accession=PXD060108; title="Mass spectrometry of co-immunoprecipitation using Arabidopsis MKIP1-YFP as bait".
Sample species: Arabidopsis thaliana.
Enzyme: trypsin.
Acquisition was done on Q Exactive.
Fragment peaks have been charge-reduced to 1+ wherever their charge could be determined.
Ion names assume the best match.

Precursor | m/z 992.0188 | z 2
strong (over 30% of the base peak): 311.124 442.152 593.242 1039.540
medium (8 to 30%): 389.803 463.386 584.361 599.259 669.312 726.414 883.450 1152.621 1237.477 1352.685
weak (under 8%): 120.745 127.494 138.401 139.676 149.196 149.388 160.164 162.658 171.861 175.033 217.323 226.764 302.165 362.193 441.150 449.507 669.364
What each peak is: 669.312 [y6], 883.450 [y8 +TL], 1039.540 [y10 +GV], 1152.621 [y11 +L], 1352.685 [y13 +AE]
Potential peptides: {"SVETTLAELGVTLSNSAYK": 0.90}
Modifications: none; Molecular formula: C86H143N21O32; Error: +1.1 ppm; Backbone bonds with an ion: 5 of 18; Observed mass: 1982.023 Da; Stretches of unproven order: S1-L6, A7-E8, G10-V11, T12-L13, S14-K19